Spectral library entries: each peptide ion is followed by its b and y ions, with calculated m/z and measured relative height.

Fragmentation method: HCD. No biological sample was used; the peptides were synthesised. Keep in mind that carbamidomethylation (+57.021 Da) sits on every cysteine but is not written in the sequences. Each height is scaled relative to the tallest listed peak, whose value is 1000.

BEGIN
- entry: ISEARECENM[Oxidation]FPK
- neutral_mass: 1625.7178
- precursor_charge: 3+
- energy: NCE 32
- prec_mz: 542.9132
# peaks
147.113  23 y1
201.123  51 b2
244.166  269 y2
391.234  37 y3
538.269  7 y4
613.768  4 y9++
649.287  155 y10++
652.312  21 y5
713.808  306 y11++
757.324  1000 y12++
781.355  6 y6
941.386  5 y7
1070.428  6 y8
END

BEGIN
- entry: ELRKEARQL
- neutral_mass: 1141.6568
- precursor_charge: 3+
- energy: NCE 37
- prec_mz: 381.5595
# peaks
132.102  198 y1
243.134  212 b2
260.160  100 y2
264.169  54 b4++
399.235  347 b3
416.262  392 y3
442.259  682 b7++
450.772  764 y7++
487.299  1000 y4
506.288  134 b8++
507.314  358 y8++
527.330  161 b4
616.341  369 y5
727.410  132 b6
744.436  222 y6
END

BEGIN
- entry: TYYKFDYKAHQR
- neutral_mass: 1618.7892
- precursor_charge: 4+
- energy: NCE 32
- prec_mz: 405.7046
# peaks
175.119  741 y1
220.622  71 y3++
256.140  116 y4++
265.118  49 b2
303.178  218 y2
320.188  141 y5++
401.720  497 y6++
440.236  502 y3
452.567  58 y10+++
459.233  183 y7++
511.274  1000 y4
532.767  498 y8++
555.269  43 b8++
596.815  382 y9++
639.369  289 y5
678.346  96 y10++
802.432  286 y6
917.459  248 y7
1064.527  140 y8
END

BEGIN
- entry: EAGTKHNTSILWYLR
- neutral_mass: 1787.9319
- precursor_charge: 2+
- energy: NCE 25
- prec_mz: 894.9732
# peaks
175.119  302 y1
288.203  91 y2
359.156  252 b4
451.266  119 y3
487.251  302 b5
637.346  108 y4
651.851  312 y10++
715.899  299 y11++
738.353  87 b7
766.423  241 y12++
794.933  322 y13++
830.452  414 y14++
1051.594  252 y8
1165.636  553 y9
1302.695  1000 y10
END

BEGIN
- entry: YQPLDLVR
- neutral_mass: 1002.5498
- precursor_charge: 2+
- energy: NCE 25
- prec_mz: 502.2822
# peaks
175.119  12 y1
274.187  5 y2
292.129  444 b2
308.195  2 y5++
356.721  286 y6++
387.271  25 y3
389.182  2 b3
420.751  5 y7++
502.298  40 y4
615.382  19 y5
617.293  1 b5
712.435  1000 y6
730.377  1 b6
829.445  1 b7
840.494  2 y7
END

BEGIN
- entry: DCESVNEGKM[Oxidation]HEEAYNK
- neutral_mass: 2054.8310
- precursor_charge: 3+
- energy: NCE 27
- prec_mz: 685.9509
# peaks
147.113  55 y1
261.156  51 y2
276.065  374 b2
405.107  117 b3
424.219  20 y3
445.704  33 y7++
492.139  62 b4
495.256  41 y4
519.221  22 y8++
583.269  10 y9++
611.780  119 y10++
624.299  43 y5
652.256  38 b11++
676.301  92 y11++
705.251  10 b6
716.777  56 b12++
733.322  469 y12++
753.341  66 y6
781.298  32 b13++
782.857  245 y13++
816.817  38 b14++
826.373  897 y14++
834.293  20 b7
890.400  40 y7
890.894  1000 y15++
898.349  52 b15++
955.370  75 b16++
1037.436  26 y8
1222.552  23 y10
END

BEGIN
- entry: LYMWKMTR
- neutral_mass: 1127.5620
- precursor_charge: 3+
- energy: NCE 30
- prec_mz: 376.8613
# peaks
175.119  129 y1
268.155  30 y4++
276.167  108 y2
277.155  58 b2
361.194  237 y5++
407.207  568 y3
426.715  243 y6++
427.209  109 b6++
508.246  177 y7++
535.302  896 y4
721.381  1000 y5
852.422  146 y6
853.410  66 b6
END